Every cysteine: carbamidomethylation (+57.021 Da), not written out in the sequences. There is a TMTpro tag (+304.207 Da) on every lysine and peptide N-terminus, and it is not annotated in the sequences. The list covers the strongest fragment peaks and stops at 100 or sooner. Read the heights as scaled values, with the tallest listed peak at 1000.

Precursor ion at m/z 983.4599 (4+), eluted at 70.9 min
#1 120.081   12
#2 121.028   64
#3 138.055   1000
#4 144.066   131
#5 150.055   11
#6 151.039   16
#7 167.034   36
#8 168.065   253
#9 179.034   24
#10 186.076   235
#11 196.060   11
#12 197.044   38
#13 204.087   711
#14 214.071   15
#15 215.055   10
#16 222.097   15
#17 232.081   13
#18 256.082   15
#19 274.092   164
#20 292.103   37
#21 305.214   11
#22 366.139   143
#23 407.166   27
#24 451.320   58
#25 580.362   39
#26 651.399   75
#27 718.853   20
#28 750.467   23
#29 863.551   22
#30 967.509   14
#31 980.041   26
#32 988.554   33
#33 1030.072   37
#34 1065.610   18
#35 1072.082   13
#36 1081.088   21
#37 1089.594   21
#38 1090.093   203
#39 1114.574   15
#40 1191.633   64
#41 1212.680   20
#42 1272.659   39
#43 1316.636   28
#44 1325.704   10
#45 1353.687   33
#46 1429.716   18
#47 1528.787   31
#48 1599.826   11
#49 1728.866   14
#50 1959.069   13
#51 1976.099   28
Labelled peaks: 120.08 immonium F, 138.06 HexNAc fragment oxonium, 144.07 HexNAc fragment oxonium, 168.07 HexNAc-2H2O oxonium, 186.08 HexNAc-H2O oxonium, 204.09 HexNAc oxonium, 274.09 NeuAc-H2O oxonium, 292.10 NeuAc oxonium, 305.21 tag ion, 366.14 HexHexNAc oxonium, 451.32 y1, 580.36 y2, 651.40 y3, 750.47 y4, 863.55 y5, 988.55 Y0²⁺, 1065.61 y7, 1090.09 Y1²⁺, 1191.63 Y2²⁺, 1212.68 y8, 1272.66 Y3²⁺, 1325.70 b9, 1353.69 Y4²⁺, 1976.10 Y0
Putative peptide: N(+1954.70)MTLFSDLVAEK, 90%
Modified residues: an N-glycan of composition HexNAc5Hex4NeuAc1 on N1; Molecular formula: C151[13C]14H270N22[15N]4O79S; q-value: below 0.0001; Observed mass: 3929.810 Da

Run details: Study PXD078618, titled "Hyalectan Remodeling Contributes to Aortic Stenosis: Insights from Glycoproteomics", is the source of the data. Biological source: Homo sapiens. Sample conditions: material: aortic valve leaflet; extract: guanidine HCl extract, glycopeptide enriched (HILIC-Z); multiplexed groups: control valve, noncalcified and calcified regions of diseased valve, pooled reference. The proteins underwent trypsin digestion. Recorded with HCD fragmentation (instrument: Orbitrap Ascend).